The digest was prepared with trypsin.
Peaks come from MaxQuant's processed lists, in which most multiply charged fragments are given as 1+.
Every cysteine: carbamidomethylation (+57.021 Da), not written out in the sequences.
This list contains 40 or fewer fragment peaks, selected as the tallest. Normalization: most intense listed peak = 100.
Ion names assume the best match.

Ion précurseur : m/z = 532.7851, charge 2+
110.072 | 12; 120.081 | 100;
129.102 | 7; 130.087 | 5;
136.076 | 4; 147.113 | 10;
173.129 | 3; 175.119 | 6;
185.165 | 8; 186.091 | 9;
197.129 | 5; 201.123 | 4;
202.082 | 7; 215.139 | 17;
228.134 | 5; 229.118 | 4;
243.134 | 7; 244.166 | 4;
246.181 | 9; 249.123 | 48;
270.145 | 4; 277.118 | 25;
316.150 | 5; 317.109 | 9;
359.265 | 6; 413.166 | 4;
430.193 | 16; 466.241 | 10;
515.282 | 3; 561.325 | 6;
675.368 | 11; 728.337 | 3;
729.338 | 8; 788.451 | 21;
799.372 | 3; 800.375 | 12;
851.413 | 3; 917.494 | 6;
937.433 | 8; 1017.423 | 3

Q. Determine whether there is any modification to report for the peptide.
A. No modifications to list.

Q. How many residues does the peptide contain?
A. 9 residues long.

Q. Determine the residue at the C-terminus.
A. Lysine, K.

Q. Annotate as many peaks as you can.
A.
| m/z | ion |
|---|---|
| 147.113 | y1 |
| 246.181 | y2 |
| 359.265 | y3 |
| 561.325 | y5 |
| 675.368 | y6 |
| 788.451 | y7 |
| 917.494 | y8 |
| 277.118 | b2 |
| 129.102 | y1-H2O |
| 130.087 | y1-NH3 |
| 249.123 | a2 |
| 201.123 | internal-DI-CO |
| 202.082 | internal-NS |
| 215.139 | internal-EL-CO |
| 228.134 | internal-LN |
| 229.118 | internal-DI |
| 243.134 | internal-EL |
| 316.150 | internal-SDI |
| 317.109 | internal-NSD |
| 430.193 | internal-LNSD |
| 120.081 | immonium F |

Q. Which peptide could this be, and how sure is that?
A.
1. FELNSDIVK: firm, 99%

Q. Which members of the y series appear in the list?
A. y1, y2, y3, y5, y6, y7 and y8.

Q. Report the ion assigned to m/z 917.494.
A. The peak at m/z 917.494 belongs to y8, i.e. the last 8 residues (ELNSDIVK), charge 1+.